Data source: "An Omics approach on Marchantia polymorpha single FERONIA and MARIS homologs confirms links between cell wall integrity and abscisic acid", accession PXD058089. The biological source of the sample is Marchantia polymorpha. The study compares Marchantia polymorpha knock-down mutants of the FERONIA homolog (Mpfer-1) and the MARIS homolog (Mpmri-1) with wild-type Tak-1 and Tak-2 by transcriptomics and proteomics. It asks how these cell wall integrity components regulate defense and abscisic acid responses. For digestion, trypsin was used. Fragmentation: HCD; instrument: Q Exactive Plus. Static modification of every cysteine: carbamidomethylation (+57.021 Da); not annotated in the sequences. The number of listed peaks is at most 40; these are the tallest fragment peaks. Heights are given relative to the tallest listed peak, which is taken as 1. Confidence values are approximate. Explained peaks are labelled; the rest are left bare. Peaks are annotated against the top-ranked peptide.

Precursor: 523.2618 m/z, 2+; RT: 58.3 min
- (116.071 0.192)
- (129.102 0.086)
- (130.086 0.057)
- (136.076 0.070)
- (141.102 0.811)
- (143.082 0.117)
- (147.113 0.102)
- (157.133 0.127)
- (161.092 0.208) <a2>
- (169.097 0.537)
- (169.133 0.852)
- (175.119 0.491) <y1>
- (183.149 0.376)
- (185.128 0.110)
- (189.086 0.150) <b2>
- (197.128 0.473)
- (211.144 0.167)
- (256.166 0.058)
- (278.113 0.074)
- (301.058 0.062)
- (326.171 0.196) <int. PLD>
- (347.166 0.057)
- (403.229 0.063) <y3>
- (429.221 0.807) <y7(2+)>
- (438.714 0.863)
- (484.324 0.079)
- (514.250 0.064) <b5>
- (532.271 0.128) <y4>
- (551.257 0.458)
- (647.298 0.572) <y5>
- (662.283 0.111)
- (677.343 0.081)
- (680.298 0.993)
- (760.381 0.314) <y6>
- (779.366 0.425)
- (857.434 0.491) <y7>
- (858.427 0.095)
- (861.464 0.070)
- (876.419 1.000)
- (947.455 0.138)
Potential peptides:
1. STPLDELDR - 99%
Chemical formula: C43H72N12O18 | Explained intensity: 29% | Bond coverage: 6 of 8 | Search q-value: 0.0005 | Neutral mass: 1044.509 Da | Residues whose order the peaks leave open: S1-T2, L7-D8